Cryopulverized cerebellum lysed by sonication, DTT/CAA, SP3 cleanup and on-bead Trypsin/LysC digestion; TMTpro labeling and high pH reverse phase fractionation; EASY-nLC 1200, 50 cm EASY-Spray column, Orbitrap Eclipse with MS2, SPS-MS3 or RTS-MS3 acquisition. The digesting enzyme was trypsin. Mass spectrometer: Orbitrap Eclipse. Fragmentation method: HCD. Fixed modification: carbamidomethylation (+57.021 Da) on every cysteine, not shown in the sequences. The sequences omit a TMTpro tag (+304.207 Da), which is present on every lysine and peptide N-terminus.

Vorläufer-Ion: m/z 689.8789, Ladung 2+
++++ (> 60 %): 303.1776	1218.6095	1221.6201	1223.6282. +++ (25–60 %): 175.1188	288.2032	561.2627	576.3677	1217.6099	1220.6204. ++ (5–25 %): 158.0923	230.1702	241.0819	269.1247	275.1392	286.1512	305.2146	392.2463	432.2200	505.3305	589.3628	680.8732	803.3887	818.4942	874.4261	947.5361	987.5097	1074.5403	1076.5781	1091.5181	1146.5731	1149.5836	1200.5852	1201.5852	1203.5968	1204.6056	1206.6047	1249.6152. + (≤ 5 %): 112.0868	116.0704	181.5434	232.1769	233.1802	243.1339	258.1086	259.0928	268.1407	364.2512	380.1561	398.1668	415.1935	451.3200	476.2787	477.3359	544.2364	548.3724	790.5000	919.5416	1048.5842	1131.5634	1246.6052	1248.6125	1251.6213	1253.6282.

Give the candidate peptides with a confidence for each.
SLALEEEQR
Confidence: secure, 99%

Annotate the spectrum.
112.0868 (R-17 immonium), 158.0923 (y1-17), 175.1188 (y1), 286.1512 (y2-17), 303.1776 (y2), 305.2146 (tag ion), 364.2512 (a1), 392.2463 (b1), 415.1935 (y3-17), 432.2200 (y3), 477.3359 (a2), 505.3305 (b2), 544.2364 (y4-17), 548.3724 (a3), 561.2627 (y4), 576.3677 (b3), 680.8732 (prec-18(2+)), 790.5000 (a5), 803.3887 (y6), 818.4942 (b5), 874.4261 (y7), 919.5416 (a6), 947.5361 (b6), 987.5097 (y8), 1048.5842 (a7), 1076.5781 (b7)